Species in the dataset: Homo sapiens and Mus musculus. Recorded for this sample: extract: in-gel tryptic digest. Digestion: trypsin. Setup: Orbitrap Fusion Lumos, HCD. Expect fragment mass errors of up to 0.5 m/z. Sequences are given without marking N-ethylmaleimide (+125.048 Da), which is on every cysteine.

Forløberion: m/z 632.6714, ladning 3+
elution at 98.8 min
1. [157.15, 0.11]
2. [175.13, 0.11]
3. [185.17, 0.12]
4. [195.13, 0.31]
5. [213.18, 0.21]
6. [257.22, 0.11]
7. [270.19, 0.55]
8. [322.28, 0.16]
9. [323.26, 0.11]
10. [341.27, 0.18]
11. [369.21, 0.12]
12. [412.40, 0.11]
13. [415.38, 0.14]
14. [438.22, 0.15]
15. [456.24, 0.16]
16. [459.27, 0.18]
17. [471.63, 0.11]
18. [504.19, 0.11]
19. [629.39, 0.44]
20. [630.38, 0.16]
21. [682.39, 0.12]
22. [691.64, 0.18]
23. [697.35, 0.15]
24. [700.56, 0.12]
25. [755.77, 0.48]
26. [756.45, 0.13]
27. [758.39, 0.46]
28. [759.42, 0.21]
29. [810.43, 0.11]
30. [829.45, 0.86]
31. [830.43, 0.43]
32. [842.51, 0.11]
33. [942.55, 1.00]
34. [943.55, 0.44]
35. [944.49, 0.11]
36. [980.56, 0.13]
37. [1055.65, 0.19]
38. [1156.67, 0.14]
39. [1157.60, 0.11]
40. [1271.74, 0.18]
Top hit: (+42.01)-IGGVQQDTILAEGLHFR
Confidence: moderate
Annotation: 942.55 is y(8), 829.45 is y(7), 270.19 is b(3), 758.39 is y(6), 629.39 is y(5), 943.55 is y(8) M+1, 830.43 is y(7) M+1, 195.13 is b(2)-H2O, 759.42 is y(6) M+1, 213.18 is b(2), 1055.65 is y(9), 459.27 is y(3), 341.27 is a(4), 1271.74 is y(11), 691.64 is y(12)-H2O(2+), 322.28 is y(2), 630.38 is y(5) M+1, 1156.67 is y(10), 415.38 is y(7)(2+), 700.56 is y(12)(2+), 185.17 is a(2), 369.21 is b(4), 471.63 is y(8)(2+), 1157.60 is y(10) M+1, 175.13 is y(1), 157.15 is y(1)-H2O, 842.51 is y(15)(2+), 412.40 is b(8)-H2O(2+)